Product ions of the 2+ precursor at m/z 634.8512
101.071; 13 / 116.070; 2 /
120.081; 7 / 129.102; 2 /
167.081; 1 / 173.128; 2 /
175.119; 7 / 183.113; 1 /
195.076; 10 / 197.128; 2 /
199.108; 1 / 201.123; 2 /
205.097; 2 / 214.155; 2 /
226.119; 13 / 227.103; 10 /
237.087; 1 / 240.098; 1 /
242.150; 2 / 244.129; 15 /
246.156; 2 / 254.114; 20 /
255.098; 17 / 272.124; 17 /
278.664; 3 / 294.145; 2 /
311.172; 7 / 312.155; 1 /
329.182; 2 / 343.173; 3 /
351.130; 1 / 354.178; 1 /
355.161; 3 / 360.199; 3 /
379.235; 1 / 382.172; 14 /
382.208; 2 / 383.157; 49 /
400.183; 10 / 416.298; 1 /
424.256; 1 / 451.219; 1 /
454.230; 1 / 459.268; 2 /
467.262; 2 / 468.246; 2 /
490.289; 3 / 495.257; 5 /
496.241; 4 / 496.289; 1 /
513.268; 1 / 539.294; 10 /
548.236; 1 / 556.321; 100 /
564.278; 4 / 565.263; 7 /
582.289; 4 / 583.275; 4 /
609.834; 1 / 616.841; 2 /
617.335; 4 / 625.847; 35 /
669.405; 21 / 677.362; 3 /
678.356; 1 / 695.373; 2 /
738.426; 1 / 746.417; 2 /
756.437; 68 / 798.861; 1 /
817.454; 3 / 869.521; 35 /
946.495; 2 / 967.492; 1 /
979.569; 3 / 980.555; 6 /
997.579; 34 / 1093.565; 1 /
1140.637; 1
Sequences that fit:
1) QE(+14.02)QLSIPVNAR	more likely than not, 70%
2) QE(+14.02)QISIPVNAR	less likely, 20%
Mass alone cannot separate the I and L versions.
Precursor neutral mass: 1267.688 Da
Peaks accounted for (best match):
175.119 y1+
246.156 y2+
360.199 y3+
459.268 y4+
556.321 y5+
278.664 y5++
669.405 y6+
756.437 y7+
869.521 y8+
997.579 y9+
1140.637 y10+
272.124 b2+
400.183 b3+
513.268 b4+
343.173 y3-NH3+
539.294 y5-NH3+
738.426 y7-H2O+
979.569 y9-H2O+
980.555 y9-NH3+
490.289 y9-H2O++
254.114 b2-H2O+
255.098 b2-NH3+
382.172 b3-H2O+
383.157 b3-NH3+
495.257 b4-H2O+
496.241 b4-NH3+
582.289 b5-H2O+
583.275 b5-NH3+
695.373 b6-H2O+
101.071 a1+
244.129 a2+
625.847 p-H2O++
173.128 int(LS-CO)
183.113 int(LS-H2O)
197.128 int(PV)
201.123 int(LS)
214.155 int(QL-CO)
242.150 int(QL)
311.172 int(PVN)
329.182 int(QLS)
382.208 int(PVNA)
424.256 int(IPVN)

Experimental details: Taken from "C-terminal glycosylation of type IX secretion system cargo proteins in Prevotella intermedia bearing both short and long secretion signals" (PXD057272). The sample was sourced from Prevotella intermedia ATCC 25611 = DSM 20706. Experimental condition: strain: ATCC 25611; medium: brain-heart infusion and tryptic soy broth with hemin, vitamin K and cysteine; time: 24 h growth. Proteins were proteolysed with trypsin. Run on Orbitrap Fusion Lumos.